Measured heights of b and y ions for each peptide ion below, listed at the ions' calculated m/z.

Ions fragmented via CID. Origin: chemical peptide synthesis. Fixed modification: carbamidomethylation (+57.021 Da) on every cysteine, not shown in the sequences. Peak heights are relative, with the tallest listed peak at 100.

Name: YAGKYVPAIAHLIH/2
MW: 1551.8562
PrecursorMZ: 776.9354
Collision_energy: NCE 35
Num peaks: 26
235.108 1 b2
269.161 3 y2
382.245 2 y3
420.224 9 b4
425.727 2 b8(2+)
519.304 9 y4
583.287 14 b5
586.317 8 b11(2+)
590.341 12 y5
631.374 2 y11(2+)
642.859 28 b12(2+)
659.885 14 y12(2+)
682.356 66 b6
695.404 3 y13(2+)
699.401 44 b13(2+)
703.425 5 y6
850.446 2 b8
871.515 100 y8
963.530 13 b9
970.583 28 y9
1034.567 9 b10
1133.647 32 y10
1171.626 5 b11
1284.710 10 b12
1318.763 1 y12
1397.794 27 b13

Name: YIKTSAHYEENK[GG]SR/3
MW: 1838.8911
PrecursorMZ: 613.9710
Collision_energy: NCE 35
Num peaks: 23
262.151 2 y2
277.155 4 b2
401.216 5 b7(2+)
482.748 3 b8(2+)
504.289 2 y3
506.297 1 b4
520.244 6 y7(2+)
547.269 5 b9(2+)
588.773 6 y8(2+)
593.329 3 b5
618.332 2 y4
624.292 1 y9(2+)
664.366 1 b6
667.808 7 y10(2+)
668.812 2 b11(2+)
718.332 40 y11(2+)
747.374 10 y5
782.379 100 y12(2+)
789.881 3 b12(2+)
801.425 6 b7
838.921 6 y13(2+)
876.417 10 y6
1039.480 7 y7

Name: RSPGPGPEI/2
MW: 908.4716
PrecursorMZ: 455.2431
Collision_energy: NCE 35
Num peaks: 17
132.102 3 y1
199.611 1 b4(2+)
244.140 41 b2
276.648 2 b6(2+)
325.174 18 b7(2+)
341.193 2 b3
358.197 26 y3
389.696 100 b8(2+)
398.215 36 b4
415.219 2 y4
495.267 4 b5
512.271 31 y5
552.289 44 b6
569.293 4 y6
649.342 3 b7
666.346 49 y7
778.384 59 b8

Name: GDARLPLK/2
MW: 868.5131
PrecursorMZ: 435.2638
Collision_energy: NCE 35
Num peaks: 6
147.113 3 y1
305.669 2 b6(2+)
349.240 100 y6(2+)
357.250 2 y3
513.278 2 b5
723.415 15 b7

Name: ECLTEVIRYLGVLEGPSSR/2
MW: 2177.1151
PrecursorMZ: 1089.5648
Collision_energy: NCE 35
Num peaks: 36
446.236 4 y4
451.241 3 y9(2+)
503.257 100 y5
504.212 32 b4
582.790 3 b9(2+)
589.314 1 y11(2+)
632.300 9 y6
633.255 5 b5
667.365 4 y12(2+)
667.842 4 b11(2+)
717.376 1 b12(2+)
723.907 3 y13(2+)
732.323 5 b6
745.384 24 y7
773.441 34 y14(2+)
837.962 6 y15(2+)
844.452 9 y8
845.407 8 b7
866.951 3 b15(2+)
888.486 5 y16(2+)
901.474 29 y9
915.477 3 b16(2+)
958.993 4 b17(2+)
1001.508 10 b8
1002.509 22 b18(2+)
1014.558 23 y10
1025.043 15 y18(2+)
1164.572 8 b9
1177.621 29 y11
1277.656 11 b10
1333.722 4 y12
1334.677 8 b11
1433.746 10 b12
1546.830 11 b13
1675.872 34 b14
1732.894 3 b15